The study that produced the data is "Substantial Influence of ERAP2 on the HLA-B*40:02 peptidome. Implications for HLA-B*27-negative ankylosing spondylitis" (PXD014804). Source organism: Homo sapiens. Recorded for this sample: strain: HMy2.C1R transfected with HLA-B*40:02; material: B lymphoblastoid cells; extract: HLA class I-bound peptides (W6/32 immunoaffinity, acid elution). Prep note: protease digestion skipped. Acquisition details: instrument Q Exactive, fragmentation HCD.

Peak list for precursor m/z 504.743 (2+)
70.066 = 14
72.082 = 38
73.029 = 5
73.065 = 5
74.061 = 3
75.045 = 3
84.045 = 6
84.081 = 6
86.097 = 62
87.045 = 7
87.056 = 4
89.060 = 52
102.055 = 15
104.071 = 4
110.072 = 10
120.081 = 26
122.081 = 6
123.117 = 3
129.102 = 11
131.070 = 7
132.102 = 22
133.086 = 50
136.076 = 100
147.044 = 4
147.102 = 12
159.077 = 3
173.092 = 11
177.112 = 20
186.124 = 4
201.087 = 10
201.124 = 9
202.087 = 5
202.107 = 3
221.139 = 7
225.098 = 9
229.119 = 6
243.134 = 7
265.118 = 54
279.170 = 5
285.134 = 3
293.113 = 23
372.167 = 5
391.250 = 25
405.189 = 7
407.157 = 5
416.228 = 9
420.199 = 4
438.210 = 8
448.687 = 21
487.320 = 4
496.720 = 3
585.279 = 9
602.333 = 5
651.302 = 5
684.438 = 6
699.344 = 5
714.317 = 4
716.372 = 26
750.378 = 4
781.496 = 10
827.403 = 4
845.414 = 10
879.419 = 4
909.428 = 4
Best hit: YENVSHFL
Probability: 0.99
PTMs: none
Molecular formula: C47H65N11O14
Calculated monoisotopic mass: 1007.4712 Da
Bond coverage: 6 of 7
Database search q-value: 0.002
Source protein: Solute carrier family 25 member 32 (SLC25A32, Q9H2D1)
Location: 300-307
Organism: Homo sapiens
Peak labels: y1 132.102, y2 279.170, y3 416.228, y5 602.333, y6 716.372, y7 845.414, b2 293.113, b3 407.157, y6-NH3 699.344, y7-H2O 827.403, a2 265.118, int. SH 225.098, int. HF 285.134, int. SHF 372.167, int. NVSH 438.210, imm. V 72.082, imm. E-H2O 84.045, imm. L/I 86.097, imm. N 87.056, imm. E 102.055, imm. H 110.072, imm. F 120.081, imm. Y 136.076